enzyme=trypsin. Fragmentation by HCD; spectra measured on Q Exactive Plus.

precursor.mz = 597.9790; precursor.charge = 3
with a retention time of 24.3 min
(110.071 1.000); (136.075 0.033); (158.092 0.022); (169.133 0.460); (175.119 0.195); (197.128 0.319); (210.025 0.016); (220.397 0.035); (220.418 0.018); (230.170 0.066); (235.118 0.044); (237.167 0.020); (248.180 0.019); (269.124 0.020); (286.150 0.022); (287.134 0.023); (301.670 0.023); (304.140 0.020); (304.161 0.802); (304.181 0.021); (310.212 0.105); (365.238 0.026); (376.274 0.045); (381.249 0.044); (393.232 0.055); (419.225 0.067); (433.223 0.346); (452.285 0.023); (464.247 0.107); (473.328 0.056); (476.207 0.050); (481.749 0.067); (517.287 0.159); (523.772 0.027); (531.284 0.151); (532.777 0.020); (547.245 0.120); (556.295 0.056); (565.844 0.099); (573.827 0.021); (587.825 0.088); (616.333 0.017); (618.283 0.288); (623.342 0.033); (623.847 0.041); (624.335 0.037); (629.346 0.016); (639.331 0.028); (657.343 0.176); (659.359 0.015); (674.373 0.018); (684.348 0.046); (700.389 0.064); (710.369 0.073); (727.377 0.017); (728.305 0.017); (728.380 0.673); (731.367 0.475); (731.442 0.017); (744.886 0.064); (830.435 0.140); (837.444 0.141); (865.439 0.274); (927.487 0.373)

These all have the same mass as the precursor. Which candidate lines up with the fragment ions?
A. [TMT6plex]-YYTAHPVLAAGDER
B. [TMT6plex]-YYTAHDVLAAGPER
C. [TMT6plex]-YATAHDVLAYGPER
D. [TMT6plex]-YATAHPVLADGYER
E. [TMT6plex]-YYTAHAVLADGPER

The answer is A. Matched fragment ions of the b and y series: 21 for A, 12 for B, 4 for C, 4 for D and 13 for E.

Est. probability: 99%
Fragment assignments:
110.071: imm. H
136.075: imm. Y
158.092: y1-NH3+
169.133: int(PV-CO)
175.119: y1+
197.128: int(PV)
230.170: whole tag
235.118: int(HP)
286.150: y2-H2O+
287.134: y2-NH3+
304.161: y2+
310.212: int(PVL)
365.238: a1+
381.249: int(PVLA)
393.232: b1+
433.223: b5++
452.285: int(PVLAA)
464.247: y9++
476.207: y4+
481.749: b6++
523.772: y10-H2O++
531.284: b7++
532.777: y10++
547.245: y5+
556.295: b2+
587.825: b8++
618.283: y6+
623.342: b9++
623.847: b9++ iso1
629.346: a3+
639.331: b3-H2O+
657.343: b3+
700.389: a4+
710.369: b4-H2O+
728.380: b4+
731.367: y7+
744.886: b12++
830.435: y8+
837.444: a5+
865.439: b5+
927.487: y9+